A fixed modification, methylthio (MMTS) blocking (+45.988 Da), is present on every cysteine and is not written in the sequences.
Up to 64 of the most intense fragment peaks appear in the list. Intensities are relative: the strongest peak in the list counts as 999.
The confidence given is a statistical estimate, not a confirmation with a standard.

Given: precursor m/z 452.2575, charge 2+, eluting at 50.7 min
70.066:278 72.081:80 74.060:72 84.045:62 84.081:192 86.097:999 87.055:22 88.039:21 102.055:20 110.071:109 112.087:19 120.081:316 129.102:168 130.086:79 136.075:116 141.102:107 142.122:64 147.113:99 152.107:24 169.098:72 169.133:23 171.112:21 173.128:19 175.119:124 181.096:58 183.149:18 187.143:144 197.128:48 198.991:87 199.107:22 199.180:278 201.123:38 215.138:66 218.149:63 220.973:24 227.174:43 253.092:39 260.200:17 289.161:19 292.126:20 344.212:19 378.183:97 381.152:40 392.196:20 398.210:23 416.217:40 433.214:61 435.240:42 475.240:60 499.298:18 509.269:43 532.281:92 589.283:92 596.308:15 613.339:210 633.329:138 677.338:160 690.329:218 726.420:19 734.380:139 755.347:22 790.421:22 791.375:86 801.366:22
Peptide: LLNQM[+15.9949]IR [0.55]; or ILNQM[+15.9949]IR [0.35]
Leucine and isoleucine cannot be told apart here.
Neutral mass: 902.500 Da
Matched peaks (top candidate): 175.119 -> y1; 435.240 -> y3; 677.338 -> y5; 790.421 -> y6; 227.174 -> b2; 499.298 -> y4-64; 613.339 -> y5-64; 726.420 -> y6-64; 199.180 -> a2; 84.045 -> imm Q-17; 86.097 -> imm L/I; 87.055 -> imm N; 112.087 -> imm R-17

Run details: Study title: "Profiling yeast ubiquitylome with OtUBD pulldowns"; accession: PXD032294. Taxonomy: Saccharomyces cerevisiae. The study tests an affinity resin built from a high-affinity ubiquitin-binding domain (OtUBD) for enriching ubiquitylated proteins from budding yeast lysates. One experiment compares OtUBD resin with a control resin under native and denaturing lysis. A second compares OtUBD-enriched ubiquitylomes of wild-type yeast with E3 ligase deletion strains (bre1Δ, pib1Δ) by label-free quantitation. Experimental condition: material: whole cell lysate, affinity pulldown eluate; medium: YPD; time: mid-exponential phase. Digestion: trypsin. Which instrument? Q Exactive.